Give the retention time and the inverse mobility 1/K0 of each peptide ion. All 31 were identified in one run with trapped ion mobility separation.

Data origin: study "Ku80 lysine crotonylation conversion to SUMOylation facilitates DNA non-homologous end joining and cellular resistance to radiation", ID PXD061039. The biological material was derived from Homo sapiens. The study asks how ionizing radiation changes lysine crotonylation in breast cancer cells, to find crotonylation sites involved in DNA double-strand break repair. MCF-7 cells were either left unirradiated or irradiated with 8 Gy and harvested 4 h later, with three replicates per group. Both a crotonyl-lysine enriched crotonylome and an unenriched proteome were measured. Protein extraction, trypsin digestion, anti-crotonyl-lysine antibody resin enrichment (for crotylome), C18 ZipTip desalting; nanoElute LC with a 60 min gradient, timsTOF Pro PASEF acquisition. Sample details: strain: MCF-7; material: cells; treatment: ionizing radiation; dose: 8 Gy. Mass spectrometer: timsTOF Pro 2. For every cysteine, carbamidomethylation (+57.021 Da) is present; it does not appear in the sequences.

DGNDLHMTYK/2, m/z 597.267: 10.2 min, 1/K0 0.897
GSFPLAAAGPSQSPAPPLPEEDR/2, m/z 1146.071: 51.7 min, 1/K0 1.273
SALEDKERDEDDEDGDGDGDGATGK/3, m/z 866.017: 6.2 min, 1/K0 0.939
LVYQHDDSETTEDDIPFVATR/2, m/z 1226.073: 43.9 min, 1/K0 1.286
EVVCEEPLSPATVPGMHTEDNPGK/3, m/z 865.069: 38.4 min, 1/K0 0.981
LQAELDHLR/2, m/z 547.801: 15.7 min, 1/K0 0.898
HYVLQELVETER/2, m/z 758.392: 37.2 min, 1/K0 1.023
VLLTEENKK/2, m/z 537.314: 3.3 min, 1/K0 0.871
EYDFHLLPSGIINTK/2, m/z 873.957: 60.6 min, 1/K0 1.147
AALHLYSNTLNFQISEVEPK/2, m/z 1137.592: 58.6 min, 1/K0 1.281
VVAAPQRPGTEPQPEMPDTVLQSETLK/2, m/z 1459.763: 44.1 min, 1/K0 1.358
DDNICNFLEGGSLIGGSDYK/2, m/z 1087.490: 74.4 min, 1/K0 1.198
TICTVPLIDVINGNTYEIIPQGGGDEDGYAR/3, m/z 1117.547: 81.0 min, 1/K0 1.117
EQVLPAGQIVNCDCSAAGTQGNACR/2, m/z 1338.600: 33.9 min, 1/K0 1.330
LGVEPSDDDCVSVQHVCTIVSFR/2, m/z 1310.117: 54.5 min, 1/K0 1.315
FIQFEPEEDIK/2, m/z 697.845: 44.7 min, 1/K0 1.012
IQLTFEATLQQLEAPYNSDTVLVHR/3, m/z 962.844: 78.5 min, 1/K0 1.098
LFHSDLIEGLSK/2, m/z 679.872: 40.7 min, 1/K0 0.982
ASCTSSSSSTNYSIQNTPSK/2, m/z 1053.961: 9.6 min, 1/K0 1.169
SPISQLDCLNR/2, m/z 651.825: 32.5 min, 1/K0 0.951
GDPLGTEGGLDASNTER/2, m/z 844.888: 23.3 min, 1/K0 1.057
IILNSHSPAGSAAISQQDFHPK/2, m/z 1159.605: 26.2 min, 1/K0 1.259
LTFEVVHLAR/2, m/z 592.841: 39.0 min, 1/K0 0.953
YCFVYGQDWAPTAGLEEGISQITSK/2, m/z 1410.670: 79.3 min, 1/K0 1.342
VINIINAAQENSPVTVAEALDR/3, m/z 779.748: 73.5 min, 1/K0 0.949
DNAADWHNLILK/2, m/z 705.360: 44.3 min, 1/K0 1.010
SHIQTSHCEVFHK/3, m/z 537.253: 3.6 min, 1/K0 0.803
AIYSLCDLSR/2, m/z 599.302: 37.3 min, 1/K0 0.928
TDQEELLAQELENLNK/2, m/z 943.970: 64.8 min, 1/K0 1.142
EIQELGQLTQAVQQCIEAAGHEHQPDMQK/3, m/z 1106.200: 69.5 min, 1/K0 1.173
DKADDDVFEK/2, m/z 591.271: 8.5 min, 1/K0 0.907